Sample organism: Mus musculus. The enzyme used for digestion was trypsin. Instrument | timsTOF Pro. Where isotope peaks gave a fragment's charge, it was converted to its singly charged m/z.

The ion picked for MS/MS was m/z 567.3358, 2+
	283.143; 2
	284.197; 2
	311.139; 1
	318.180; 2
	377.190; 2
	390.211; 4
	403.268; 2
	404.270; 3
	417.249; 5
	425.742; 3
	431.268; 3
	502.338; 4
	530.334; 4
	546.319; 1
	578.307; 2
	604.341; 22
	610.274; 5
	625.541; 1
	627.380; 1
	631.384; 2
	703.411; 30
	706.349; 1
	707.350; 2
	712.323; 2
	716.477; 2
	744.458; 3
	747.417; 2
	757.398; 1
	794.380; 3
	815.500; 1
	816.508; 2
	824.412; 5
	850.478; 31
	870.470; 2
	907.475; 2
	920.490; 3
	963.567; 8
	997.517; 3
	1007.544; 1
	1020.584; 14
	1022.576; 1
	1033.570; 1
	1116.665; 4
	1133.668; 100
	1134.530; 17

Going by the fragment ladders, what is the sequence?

Converting the precursor at m/z 567.3358 (2+) to neutral mass gives 1132.657 Da.

y ladder from the C-terminus, baseline water + proton = 19.018:
y 390.211: +371.193 = an open gap
y 604.341: +214.130 = tentatively L/I + T, order unknown
y 703.411: +99.070 = V
y 850.478: +147.067 = F
y 963.567: +113.089 = L/I
y 1020.584: +57.017 = G
Last y ion to whole peptide (MH+): 113.08 = L/I

From a start of one proton (1.007), the b ions read from the N-terminal end:
b 284.197: +283.190 = an open gap
b 431.268: +147.071 = F
b 530.334: +99.066 = V
b 744.458: +214.124 = tentatively L/I + T, order unknown
b 815.500: +71.042 = A
Step from the last b ion to MH+ less water: 300.15 = an open gap

The steps fix LGLFV<214.124>A<300.15>, where a mass stands for residues that they leave open. I and L are not distinguished.

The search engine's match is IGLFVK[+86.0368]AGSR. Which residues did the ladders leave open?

The gap of 214.124 is K[+86.0368], calculated 214.132.
The gap of 300.15 is GSR, calculated 300.155.
Whole peptide: calculated 1132.660 Da, measured 1132.657.

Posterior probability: 90%
Annotation: 390.211 y4+; 604.341 y5+; 703.411 y6+; 850.478 y7+; 425.742 y7++; 963.567 y8+; 1020.584 y9+; 284.197 b3+; 431.268 b4+; 530.334 b5+; 744.458 b6+; 815.500 b7+; 403.268 a4+; 502.338 a5+; 1133.668 parent+; 318.180 internal-GLF; 417.249 internal-GLFV